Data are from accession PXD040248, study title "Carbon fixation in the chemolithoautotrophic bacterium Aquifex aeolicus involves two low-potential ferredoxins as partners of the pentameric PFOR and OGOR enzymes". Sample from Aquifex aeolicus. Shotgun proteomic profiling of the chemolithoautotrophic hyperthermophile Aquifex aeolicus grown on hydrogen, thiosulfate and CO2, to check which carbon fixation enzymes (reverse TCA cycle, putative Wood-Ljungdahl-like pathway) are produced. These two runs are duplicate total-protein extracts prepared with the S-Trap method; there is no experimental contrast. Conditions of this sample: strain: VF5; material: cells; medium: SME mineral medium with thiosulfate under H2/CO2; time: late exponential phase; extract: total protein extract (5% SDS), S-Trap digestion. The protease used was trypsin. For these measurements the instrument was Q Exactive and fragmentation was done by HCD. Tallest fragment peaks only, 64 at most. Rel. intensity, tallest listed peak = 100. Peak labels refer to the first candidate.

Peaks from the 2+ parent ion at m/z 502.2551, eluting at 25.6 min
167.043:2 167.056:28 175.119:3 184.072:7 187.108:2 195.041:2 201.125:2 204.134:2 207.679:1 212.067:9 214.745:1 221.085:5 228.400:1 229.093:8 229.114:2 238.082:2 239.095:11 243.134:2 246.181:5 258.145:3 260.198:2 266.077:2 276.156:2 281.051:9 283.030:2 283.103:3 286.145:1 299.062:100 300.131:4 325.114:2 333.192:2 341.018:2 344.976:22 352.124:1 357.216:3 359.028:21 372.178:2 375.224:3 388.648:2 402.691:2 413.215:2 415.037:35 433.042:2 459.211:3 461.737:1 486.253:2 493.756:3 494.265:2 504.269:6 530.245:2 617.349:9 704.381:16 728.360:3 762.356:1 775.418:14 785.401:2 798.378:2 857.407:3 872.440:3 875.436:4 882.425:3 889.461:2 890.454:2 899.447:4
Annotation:
y_2 +VK 246.181
y_3 +E 375.224
y_4 +E 504.269
y_5 +L 617.349
y_6 +S 704.381
y_7 +A 775.418
y_8 +N 889.461
b_2 +NN 229.093
b_3 +A 300.131
b_8 857.407
y_3-H2O 357.216
y_4-H2O 486.253
y_8-NH3 872.440
b_2-NH3 212.067
b_3-NH3 283.103
int. LEE 372.178
int. SLEE 459.211
Sequences that fit:
* NNASLEEVK (confident)
Elemental formula: C41H70N12O17; Calculated mass: 1002.4982 Da; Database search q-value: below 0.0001; From protein: Glycine--tRNA ligase beta subunit (glyS, O67898); Neutral mass: 1002.496 Da; Residues whose order the peaks leave open: none